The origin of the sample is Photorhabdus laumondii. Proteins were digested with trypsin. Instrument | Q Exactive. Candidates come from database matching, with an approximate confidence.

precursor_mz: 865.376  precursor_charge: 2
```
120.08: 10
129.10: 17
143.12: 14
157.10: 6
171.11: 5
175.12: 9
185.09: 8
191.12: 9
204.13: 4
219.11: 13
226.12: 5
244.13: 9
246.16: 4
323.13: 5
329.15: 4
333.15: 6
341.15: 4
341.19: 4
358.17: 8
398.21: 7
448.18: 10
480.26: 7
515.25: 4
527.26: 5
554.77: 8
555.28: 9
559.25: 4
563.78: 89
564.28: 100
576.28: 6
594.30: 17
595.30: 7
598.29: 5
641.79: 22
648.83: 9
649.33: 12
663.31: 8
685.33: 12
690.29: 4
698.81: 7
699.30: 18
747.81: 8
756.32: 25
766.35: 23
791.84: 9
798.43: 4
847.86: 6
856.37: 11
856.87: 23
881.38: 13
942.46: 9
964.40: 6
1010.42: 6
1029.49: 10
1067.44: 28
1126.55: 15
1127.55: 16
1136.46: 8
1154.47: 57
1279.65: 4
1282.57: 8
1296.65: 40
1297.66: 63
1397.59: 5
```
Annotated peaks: y1 +R 175.12, y2 +A 246.16, y4 +SF 480.26, y5 +N 594.30, y7 +GD 766.35, y8 +D 881.38, y9 +E 1010.42, y10 +G 1067.44, y11 +S 1154.47, y12 +K 1282.57, y12^2 641.79, y13 +N[+0.9840] 1397.59, y13^2 699.30, y14^2 +N 756.32, y15^2 +A 791.84, b2 +FA 219.11, b3 +N 333.15, b4 +N[+0.9840] 448.18, b5 +K 576.28, b6 +S 663.31, b9 +GED 964.40, b11 +GD 1136.46, y13-H2O^2 690.29, y14-NH3^2 747.81, b5-NH3 559.25, a2 191.12, prec-H2O^2 856.37, prec-NH3^2 856.87, internal-N[+0.9840]K 244.13, internal-NN[+0.9840]K 358.17, imm F 120.08, y5+i 595.30
Proposed sequence: FANN[+0.9840]KSGEDGDNSFAR (0.95)
Mods: deamidation on N4
Formula: C71H104N22O29
Calculated mass: 1728.7340 Da
Bond coverage: 13 of 15
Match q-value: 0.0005
Protein's organism: Photorhabdus laumondii